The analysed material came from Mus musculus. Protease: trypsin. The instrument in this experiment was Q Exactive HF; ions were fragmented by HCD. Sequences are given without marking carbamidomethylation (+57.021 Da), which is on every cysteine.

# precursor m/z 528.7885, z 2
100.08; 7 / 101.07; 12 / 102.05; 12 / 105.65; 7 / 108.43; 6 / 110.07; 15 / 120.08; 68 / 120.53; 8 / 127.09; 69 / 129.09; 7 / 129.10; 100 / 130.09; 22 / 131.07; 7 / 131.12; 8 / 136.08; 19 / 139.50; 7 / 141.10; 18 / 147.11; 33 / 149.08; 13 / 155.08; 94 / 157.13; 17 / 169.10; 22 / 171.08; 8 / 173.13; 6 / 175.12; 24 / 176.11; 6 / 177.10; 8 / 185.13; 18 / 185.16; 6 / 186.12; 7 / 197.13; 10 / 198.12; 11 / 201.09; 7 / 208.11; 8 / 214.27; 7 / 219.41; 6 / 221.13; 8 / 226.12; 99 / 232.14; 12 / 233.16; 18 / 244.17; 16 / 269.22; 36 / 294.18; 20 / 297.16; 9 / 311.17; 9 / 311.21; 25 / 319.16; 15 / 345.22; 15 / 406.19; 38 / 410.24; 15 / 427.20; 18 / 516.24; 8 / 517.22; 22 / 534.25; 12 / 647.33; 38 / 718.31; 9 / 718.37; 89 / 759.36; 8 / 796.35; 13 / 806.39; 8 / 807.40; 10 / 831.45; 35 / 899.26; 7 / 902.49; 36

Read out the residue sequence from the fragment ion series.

The precursor has m/z 528.7885 and charge 2+, which gives a neutral mass of 1055.562 Da.

With water plus a proton (19.018) as the starting point, the y ladder from the C-terminus reads:
y1 147.11: +128.09 = K
y3 319.16: +172.05 = a gap that could be D + G
y4 406.19: +87.03 = S
y5 534.25: +128.06 = Q
y6 647.33: +113.08 = L/I
y7 718.37: +71.04 = A
y8 831.45: +113.08 = L/I
y9 902.49: +71.04 = A
Last y -> MH+ (whole peptide): 154.08 = a gap that could be G + P

b ladder, read from the N-terminal end, beginning with a proton (1.007):
b2 155.08: +154.07 = a gap that could be G + P
b3 226.12: +71.04 = A
b5 410.24: +184.12 = a gap that could be A + L/I

Partial sequence: (154.07 Da)ALALQS(172.05 Da)K. L stands for leucine or isoleucine, which have the same mass.

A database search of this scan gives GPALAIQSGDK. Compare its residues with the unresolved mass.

- GP: calculated 154.074, observed 154.07
- GD: calculated 172.048, observed 172.05
Peptide mass: 1055.561 Da (calculated).

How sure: 0.99
Explained peaks:
m/z 101.07: imm Q
m/z 127.09: a2
m/z 129.10: y1-H2O
m/z 130.09: y1-NH3
m/z 141.10: PA-CO internal
m/z 147.11: y1
m/z 155.08: b2
m/z 157.13: AL-CO internal
m/z 169.10: PA internal
m/z 185.13: AL internal
m/z 198.12: a3
m/z 208.11: b3-H2O
m/z 226.12: b3
m/z 319.16: y3
m/z 406.19: y4
m/z 410.24: b5
m/z 516.24: y5-H2O
m/z 517.22: y5-NH3
m/z 534.25: y5
m/z 647.33: y6
m/z 718.37: y7
m/z 831.45: y8
m/z 902.49: y9